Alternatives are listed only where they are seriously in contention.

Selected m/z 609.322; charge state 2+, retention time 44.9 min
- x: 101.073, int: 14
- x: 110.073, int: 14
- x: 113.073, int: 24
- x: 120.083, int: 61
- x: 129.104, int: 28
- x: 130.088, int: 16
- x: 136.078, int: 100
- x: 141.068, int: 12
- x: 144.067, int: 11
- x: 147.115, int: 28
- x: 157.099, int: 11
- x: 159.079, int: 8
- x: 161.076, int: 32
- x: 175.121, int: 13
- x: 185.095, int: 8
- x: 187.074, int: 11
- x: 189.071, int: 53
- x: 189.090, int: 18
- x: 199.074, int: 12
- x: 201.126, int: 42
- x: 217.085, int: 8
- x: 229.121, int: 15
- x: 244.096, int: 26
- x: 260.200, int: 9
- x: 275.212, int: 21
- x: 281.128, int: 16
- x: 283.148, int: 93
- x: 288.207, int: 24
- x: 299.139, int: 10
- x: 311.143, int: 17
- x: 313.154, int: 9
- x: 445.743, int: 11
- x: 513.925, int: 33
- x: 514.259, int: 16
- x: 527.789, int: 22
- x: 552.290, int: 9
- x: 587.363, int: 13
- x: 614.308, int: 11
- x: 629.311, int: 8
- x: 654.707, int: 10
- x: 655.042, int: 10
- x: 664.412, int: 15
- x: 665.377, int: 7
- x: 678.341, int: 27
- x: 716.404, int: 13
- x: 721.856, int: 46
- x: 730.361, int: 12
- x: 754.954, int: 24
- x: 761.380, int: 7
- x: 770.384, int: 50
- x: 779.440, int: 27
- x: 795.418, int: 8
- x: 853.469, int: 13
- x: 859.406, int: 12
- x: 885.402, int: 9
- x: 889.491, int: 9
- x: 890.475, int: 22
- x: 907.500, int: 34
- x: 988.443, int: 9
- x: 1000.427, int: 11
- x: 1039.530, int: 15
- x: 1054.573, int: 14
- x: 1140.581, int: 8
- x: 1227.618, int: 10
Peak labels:
147.115  y1
275.212  y2
664.412  y5
779.440  y6
907.500  y7
1054.573  y8
527.789  y8(2+)
311.143  b2
129.104  y1-H2O
130.088  y1-NH3
889.491  y7-H2O
890.475  y7-NH3
445.743  y7-NH3(2+)
283.148  a2
101.073  Q immonium
120.083  F immonium
136.078  Y immonium
Proposed peptide: YFQDFLEKK [confident]
Modified residues: none
Calculated mass: 1216.6128 Da
Intensity explained: 41%
Bond coverage: 6 of 8
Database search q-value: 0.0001
Observed mass: 1216.629 Da
Order not fixed by the main ion series: F5-E7
Looks chimeric with: GMVPSGASTGEHEAVELR (3+), giving y1 175.121, b2 189.071, y2 288.207, y5 587.363, y6 716.404, y7 853.469, y9 1039.530, y10 1140.581, y11 1227.618

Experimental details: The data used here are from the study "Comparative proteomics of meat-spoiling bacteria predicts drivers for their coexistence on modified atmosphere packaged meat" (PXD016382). Conditions of this sample: material: bacterial cells; medium: meat simulation medium; time: exponential growth phase. The peptides come from proteins digested with trypsin. Peptides were fragmented with HCD and the spectra were recorded on Q Exactive HF-X.